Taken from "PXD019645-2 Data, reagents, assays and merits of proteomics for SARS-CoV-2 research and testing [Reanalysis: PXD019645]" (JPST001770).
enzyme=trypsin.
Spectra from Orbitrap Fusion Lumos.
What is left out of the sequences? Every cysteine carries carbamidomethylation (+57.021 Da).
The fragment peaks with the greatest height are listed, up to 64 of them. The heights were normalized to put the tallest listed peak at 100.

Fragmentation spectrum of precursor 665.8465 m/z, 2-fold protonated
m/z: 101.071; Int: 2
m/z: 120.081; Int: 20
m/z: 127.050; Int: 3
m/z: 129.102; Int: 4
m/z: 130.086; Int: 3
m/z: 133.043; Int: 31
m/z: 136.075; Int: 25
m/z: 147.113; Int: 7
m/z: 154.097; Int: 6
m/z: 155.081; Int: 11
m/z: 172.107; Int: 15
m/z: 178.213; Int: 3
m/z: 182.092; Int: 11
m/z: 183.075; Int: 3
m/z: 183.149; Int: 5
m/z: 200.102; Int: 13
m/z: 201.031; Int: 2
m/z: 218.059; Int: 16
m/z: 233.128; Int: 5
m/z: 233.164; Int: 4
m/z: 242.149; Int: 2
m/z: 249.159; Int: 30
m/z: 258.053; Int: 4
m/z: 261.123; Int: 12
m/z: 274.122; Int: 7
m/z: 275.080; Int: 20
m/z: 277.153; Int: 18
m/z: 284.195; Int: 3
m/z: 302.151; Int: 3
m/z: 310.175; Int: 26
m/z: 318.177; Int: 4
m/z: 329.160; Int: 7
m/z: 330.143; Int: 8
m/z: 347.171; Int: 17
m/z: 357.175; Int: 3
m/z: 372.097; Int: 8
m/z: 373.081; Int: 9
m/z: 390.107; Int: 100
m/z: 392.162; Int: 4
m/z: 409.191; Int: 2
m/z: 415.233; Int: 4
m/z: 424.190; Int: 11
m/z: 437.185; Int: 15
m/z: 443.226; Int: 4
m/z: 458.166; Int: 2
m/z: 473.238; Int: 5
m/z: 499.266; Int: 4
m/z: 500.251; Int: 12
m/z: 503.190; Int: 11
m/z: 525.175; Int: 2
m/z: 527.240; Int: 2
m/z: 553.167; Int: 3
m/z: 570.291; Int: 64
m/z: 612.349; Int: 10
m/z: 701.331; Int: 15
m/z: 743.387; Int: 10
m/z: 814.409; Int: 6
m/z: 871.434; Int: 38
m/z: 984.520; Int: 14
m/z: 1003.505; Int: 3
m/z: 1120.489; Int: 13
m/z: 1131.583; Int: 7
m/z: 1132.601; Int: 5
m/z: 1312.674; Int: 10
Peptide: QAFLGLMPYYK (almost certain)
Mods: none; Chemical formula: C65H95N13O15S; Bonds covered: 9 of 10; Order not fixed by the main ion series: Q1-A2
Explained peaks: {"101.07": "a(1)", "120.08": "F immonium", "129.10": "y(1)-H2O", "130.09": "y(1)-NH3", "136.08": "Y immonium", "147.11": "y(1)", "172.11": "a(2)", "182.09": "b(2)-H2O", "183.08": "b(2)-NH3", "200.10": "b(2)", "233.13": "PY-CO internal", "261.12": "PY internal", "284.20": "LGL internal", "302.15": "GLM internal", "310.18": "y(2)", "329.16": "b(3)-H2O", "330.14": "b(3)-NH3", "347.17": "b(3)", "392.16": "MPY internal", "415.23": "LGLM internal", "443.23": "b(4)-NH3", "473.24": "y(3)", "499.27": "b(5)-H2O", "500.25": "b(5)-NH3", "570.29": "y(4)", "612.35": "b(6)-H2O", "701.33": "y(5)", "743.39": "b(7)-H2O", "814.41": "y(6)", "871.43": "y(7)", "984.52": "y(8)", "1003.51": "b(9)-H2O", "1131.58": "y(9)"}